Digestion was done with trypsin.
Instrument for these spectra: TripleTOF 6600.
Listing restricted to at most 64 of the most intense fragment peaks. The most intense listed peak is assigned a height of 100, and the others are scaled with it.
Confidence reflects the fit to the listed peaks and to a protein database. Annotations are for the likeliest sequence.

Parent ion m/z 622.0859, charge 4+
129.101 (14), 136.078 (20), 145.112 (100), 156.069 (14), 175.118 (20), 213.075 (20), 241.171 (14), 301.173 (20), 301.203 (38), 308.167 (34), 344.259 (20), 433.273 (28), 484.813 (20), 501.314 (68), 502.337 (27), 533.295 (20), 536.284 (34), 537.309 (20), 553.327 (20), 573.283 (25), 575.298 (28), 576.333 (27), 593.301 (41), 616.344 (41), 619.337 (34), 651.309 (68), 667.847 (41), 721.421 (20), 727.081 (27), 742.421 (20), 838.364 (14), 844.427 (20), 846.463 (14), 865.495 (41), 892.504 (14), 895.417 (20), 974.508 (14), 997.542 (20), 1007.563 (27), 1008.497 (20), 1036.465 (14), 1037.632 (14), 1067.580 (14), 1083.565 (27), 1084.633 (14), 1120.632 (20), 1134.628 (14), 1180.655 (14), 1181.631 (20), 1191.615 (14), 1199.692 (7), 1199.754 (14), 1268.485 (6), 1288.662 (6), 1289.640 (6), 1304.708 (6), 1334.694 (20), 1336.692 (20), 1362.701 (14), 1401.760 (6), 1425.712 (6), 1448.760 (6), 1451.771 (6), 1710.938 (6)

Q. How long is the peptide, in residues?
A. Length: 18 residues.

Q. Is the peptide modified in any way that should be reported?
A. Yes. What should be reported: an iTRAQ 4-plex tag on the N-terminus, an iTRAQ 4-plex tag on K6 and an iTRAQ 4-plex tag on K13.

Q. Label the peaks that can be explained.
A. y1 = 175.118; y5 = 593.301; y6 = 865.495; y8 = 1083.565; y10++ = 619.337; y11 = 1334.694; y11++ = 667.847; b1 = 308.167; b3 = 536.284; b4 = 651.309; y5-H2O = 575.298; y8-H2O++ = 533.295; b9-NH3 = 1288.662; int DLK[+144.1021] = 501.314; int DDLK[+144.1021] = 616.344; immonium Y = 136.078; intact tag = 145.112

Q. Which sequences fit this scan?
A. [+144.1021]-YIDDLK[+144.1021]DPGPSMK[+144.1021]PYSAR, 99%

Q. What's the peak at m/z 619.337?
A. Ion: y10++. m/z: 619.337. Corresponds to the last 10 residues (GPSMKPYSAR), charge 2+.

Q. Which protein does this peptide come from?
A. fructose-bisphosphatase (COLO4_14651, A0A1R3JRM5), residues 292 to 309.

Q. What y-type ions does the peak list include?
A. y1, y5, y6, y8, y10 and y11.